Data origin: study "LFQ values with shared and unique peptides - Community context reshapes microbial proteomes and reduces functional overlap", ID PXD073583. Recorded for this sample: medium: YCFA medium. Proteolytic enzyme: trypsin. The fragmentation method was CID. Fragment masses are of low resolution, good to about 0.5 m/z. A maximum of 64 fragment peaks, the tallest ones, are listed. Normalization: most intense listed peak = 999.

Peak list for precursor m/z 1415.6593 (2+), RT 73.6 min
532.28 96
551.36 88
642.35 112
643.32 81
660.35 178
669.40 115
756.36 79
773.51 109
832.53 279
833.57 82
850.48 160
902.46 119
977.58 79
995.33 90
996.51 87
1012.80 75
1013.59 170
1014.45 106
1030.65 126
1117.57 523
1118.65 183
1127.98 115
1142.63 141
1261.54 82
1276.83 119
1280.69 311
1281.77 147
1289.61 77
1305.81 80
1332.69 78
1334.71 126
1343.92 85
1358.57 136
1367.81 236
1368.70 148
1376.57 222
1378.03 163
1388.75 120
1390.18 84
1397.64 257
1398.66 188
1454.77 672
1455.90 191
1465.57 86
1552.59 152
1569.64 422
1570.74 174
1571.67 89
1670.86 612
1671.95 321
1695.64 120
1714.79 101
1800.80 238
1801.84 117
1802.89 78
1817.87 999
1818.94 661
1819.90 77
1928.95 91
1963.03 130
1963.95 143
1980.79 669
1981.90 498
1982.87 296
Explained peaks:
532.28,y5
660.35,y6 +Q
773.51,y7 +L
902.46,y8 +E
1030.65,y9 +Q
1117.57,y10 +S
1280.69,y11 +Y
1367.81,y12 +S
1454.77,y13 +S
1569.64,y14 +D
1670.86,y15 +T
1817.87,y16 +F
1980.79,y17 +Y
1343.92,y23++
850.48,b8
1261.54,b11 +YFT
1376.57,b12 +D
1800.80,b16
1928.95,b17 +Q
642.35,y6-H2O
756.36,y7-NH3
1012.80,y9-H2O
1963.03,y17-H2O
669.40,b7-H2O
832.53,b8-H2O
995.33,b9-H2O
1142.63,b10-H2O
1358.57,b12-H2O
1695.64,b15-H2O
1013.59,b9 or y9-NH3
833.57,b8-H2O M+1
1118.65,y10 M+1
1281.77,y11 M+1
1368.70,y12 M+1
1455.90,y13 M+1
1570.74,y14 M+1
1671.95,y15 M+1
1801.84,b16 M+1
1818.94,y16 M+1
1963.95,y17-H2O M+1
1981.90,y17 M+1
Candidate: GSQEALTYYFTDSSYSQELQINTGK - high
PTMs: none | Elemental formula: C124H184N30O46 | Error: +2.1 ppm | Intensity explained: 79% | Backbone bonds with an ion: 14 of 24 | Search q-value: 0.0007 | Protein: DUF3048 domain-containing protein (SAMN02745229_01244, A0A1M5X2G3) | Position in protein: 346-370 | Species: Butyrivibrio fibrisolvens | Observed mass: 2829.304 Da | Order not shown by the fragments: G1-S2, Q3-Y8, I21-K25